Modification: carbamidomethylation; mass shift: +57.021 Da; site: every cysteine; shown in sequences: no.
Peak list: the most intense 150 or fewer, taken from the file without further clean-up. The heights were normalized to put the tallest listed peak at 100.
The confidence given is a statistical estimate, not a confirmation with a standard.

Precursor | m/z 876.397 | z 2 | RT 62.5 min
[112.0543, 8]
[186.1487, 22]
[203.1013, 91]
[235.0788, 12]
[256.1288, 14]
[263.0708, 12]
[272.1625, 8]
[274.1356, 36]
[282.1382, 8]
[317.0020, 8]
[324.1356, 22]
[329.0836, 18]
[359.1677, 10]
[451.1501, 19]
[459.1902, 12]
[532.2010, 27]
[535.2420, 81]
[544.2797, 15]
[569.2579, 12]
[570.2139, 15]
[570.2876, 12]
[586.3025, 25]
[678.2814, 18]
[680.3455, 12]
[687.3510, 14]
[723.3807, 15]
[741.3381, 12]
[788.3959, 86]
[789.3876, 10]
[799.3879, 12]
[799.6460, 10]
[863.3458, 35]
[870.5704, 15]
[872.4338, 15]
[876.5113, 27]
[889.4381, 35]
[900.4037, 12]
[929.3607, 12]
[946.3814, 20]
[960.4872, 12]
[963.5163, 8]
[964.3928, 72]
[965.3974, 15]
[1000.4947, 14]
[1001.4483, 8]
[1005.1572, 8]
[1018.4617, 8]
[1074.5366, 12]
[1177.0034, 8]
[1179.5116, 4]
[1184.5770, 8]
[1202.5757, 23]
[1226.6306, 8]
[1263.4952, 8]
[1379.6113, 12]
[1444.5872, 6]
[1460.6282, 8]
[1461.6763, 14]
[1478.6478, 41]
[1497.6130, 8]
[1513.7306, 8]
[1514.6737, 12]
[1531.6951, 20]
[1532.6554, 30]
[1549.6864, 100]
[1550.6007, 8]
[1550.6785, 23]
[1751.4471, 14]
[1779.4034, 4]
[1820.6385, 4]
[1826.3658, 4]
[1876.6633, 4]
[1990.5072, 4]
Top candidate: DM(+15.99)STVQNATPFNGVAPS
ID confidence: confident, 99%
Formula: C73H114N20O28S
Calculated monoisotopic mass: 1750.7832 Da
Matched intensity: 58%
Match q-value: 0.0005
Observed mass: 1750.779 Da
Order not fixed by the main ion series: D1-M2, S3-T4, P10-F11, N12-G13, P16-S17
Annotated peaks:
* 203.1013 = y(2)
* 235.0788 = a(2)
* 256.1288 = y(3)-H2O
* 263.0708 = b(2)
* 274.1356 = y(3)
* 451.1501 = b(4)
* 532.2010 = b(5)-H2O
* 544.2797 = y(6)
* 678.2814 = b(6)
* 788.3959 = y(8)
* 863.3458 = b(8)
* 889.4381 = y(9)
* 900.4037 = b(9)-CH4SO
* 946.3814 = b(9)-H2O
* 960.4872 = y(10)
* 964.3928 = b(9)
* 965.3974 = b(9) 13C
* 1074.5366 = y(11)
* 1184.5770 = y(12)-H2O
* 1202.5757 = y(12)
* 1379.6113 = b(13)
* 1460.6282 = b(14)-H2O
* 1478.6478 = b(14)
* 1531.6951 = b(15)-H2O
* 1532.6554 = b(15)-NH3
* 1549.6864 = b(15)
* 1550.6785 = b(15) 13C

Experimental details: Biological source: Arabidopsis thaliana. The sample was digested using trypsin. Instrument used: TripleTOF 5600.